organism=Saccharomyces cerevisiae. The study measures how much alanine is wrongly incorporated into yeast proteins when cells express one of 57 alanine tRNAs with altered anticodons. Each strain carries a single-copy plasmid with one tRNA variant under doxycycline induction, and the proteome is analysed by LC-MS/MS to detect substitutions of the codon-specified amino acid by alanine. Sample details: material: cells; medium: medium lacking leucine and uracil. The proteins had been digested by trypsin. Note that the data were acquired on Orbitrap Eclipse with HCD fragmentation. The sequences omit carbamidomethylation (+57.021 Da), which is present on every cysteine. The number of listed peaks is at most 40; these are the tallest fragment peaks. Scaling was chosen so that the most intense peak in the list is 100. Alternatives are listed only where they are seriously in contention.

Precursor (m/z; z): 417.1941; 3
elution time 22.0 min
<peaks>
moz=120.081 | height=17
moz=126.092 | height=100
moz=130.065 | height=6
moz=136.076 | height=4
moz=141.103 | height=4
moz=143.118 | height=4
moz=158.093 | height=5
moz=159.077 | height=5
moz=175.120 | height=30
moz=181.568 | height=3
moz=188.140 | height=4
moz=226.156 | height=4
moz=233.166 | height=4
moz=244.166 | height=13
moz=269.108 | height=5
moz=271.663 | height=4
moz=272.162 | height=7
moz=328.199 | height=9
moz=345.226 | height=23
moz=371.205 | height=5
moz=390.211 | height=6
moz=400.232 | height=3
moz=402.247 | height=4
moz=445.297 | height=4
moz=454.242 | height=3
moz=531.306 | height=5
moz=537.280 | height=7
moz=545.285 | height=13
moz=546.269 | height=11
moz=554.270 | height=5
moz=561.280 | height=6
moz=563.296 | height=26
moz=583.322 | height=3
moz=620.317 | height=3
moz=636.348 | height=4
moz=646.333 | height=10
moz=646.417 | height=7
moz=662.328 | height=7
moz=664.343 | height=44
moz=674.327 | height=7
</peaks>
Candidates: {"MHSEEVFNTR": "confident"}
Monoisotopic mass: 1248.5557 Da
Cleavages seen: 5 of 9
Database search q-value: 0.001
Organism: Saccharomyces cerevisiae
Order not shown by the fragments: M1-H2, S3-E5, N8-T9
Fragment annotation: y1 = 175.120 | y3 = 390.211 | y4 = 537.280 | y5 = 636.348 | b2 = 269.108 | y1-NH3 = 158.093 | immonium F = 120.081